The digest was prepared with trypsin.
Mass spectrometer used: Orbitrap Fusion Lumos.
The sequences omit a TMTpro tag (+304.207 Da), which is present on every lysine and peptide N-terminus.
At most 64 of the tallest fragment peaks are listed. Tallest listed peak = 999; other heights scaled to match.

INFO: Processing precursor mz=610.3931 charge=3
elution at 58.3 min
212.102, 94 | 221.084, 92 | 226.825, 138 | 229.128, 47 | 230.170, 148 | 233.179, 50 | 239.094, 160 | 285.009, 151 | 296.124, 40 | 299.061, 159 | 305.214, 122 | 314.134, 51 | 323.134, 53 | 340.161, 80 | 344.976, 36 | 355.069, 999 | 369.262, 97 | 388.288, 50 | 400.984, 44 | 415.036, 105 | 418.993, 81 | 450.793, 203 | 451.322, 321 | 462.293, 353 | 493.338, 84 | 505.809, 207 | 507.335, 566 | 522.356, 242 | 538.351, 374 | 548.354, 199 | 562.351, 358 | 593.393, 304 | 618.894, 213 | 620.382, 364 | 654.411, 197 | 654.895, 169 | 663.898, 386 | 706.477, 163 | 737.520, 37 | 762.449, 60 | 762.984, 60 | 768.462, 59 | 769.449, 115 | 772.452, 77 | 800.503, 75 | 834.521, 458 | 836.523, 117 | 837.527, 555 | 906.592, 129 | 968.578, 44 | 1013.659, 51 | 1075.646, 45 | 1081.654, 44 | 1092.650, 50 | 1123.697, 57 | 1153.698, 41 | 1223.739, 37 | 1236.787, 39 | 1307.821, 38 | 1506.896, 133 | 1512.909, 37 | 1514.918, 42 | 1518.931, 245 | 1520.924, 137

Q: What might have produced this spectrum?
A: KADSLIAAK
ID confidence: 99%
Other possibilities: n/a

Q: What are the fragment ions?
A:
  305.214 whole tag
  369.262 b1(2+)
  451.322 y1
  462.293 b3(2+)
  505.809 b4(2+)
  522.356 y2
  562.351 b5(2+)
  593.393 y3
  618.894 b6(2+)
  654.411 b7(2+)
  706.477 y4
  737.520 b1
  906.592 y6
  1092.650 y8
  1123.697 b5
  1236.787 b6
  1307.821 b7

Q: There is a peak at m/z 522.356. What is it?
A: That peak, m/z 522.356, is y2: the last 2 residues (AK), charge 1+.

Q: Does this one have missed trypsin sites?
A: Count: 1. Location: after K1.

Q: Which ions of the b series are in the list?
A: b1, b3, b4, b5, b6 and b7.